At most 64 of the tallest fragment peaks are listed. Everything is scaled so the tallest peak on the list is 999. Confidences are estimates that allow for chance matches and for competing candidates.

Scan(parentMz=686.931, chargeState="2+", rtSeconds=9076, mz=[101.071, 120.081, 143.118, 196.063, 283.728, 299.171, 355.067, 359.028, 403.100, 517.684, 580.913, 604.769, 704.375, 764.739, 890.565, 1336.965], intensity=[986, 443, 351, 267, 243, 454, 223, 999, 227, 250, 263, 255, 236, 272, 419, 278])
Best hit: GIQALFLSLIGLK 60%
Observed mass: 1371.847 Da
Peak annotations:
ion	m/z
immonium Q	101.071
immonium F	120.081
a2	143.118
b3	299.171
y8	890.565

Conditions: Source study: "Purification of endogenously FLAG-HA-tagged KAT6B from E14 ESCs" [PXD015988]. The sample was obtained from Mus musculus. Conditions of this sample: strain: E14 embryonic stem cells; material: nuclear extract; genotype: endogenous N-terminal FLAG-HA-tagged Kat6b; treatment: FLAG affinity purification, bait KAT6B; extract: anti-FLAG pull-down eluate, in-gel trypsin digest. The proteins were cleaved with trypsin. The spectra come from Orbitrap Fusion Lumos, and fragmentation was by HCD.